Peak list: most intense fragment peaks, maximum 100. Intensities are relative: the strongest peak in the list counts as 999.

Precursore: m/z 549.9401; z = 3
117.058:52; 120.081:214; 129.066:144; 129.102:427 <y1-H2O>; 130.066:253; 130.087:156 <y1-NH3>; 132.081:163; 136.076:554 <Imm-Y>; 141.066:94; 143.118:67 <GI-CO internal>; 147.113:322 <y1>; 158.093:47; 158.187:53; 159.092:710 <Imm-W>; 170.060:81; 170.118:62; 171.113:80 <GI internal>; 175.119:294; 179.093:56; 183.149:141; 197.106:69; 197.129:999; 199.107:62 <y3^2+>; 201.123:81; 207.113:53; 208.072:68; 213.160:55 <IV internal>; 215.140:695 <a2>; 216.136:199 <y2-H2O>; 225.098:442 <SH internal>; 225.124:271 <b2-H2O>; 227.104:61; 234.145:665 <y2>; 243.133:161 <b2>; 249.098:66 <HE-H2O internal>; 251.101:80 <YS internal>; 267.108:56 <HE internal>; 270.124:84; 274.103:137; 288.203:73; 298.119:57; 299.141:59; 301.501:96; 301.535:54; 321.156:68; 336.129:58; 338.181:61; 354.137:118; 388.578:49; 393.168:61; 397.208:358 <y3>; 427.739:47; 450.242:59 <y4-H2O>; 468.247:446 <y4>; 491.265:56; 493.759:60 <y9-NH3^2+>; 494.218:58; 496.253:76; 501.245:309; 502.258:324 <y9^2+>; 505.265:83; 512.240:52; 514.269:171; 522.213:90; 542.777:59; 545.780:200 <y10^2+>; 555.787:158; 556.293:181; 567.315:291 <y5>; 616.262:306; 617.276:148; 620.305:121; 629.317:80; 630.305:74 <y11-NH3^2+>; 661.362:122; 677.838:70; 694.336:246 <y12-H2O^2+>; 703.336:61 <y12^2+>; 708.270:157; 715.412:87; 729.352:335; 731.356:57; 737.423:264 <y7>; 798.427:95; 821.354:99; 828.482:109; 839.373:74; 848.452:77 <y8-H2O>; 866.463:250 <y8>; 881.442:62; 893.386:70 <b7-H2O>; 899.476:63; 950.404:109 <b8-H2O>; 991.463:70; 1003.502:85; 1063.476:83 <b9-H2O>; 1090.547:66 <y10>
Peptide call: ELEWSHEGIVAYSK, 99%
PTMs: none; Molecular formula: C75H110N18O24; Precursor mass error: +2.7 ppm; Share of listed intensity explained: 52%; Bonds covered: 10 of 13; From protein: Cytochrome bc1 complex Rieske iron-sulfur subunit (OGH68_09435, A0ABY6I6T7); Protein positions: 269-282; Protein's organism: Streptomyces peucetius; Precursor neutral mass: 1646.798 Da
Further peaks fit a co-eluting peptide: RLEVYHTQTEPIIDYYR (4+, m/z 549.78): 175.119: y1, 338.181: y2, 501.245: y3, 661.362: b5, 729.352: y5, 798.427: b6, 899.476: b7

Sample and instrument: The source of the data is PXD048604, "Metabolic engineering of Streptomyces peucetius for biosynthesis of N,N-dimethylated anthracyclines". Origin (species): Streptomyces peucetius subsp. caesius. Proteins were cut into peptides with trypsin. The measurements used Q Exactive HF as the mass spectrometer and HCD for fragmentation.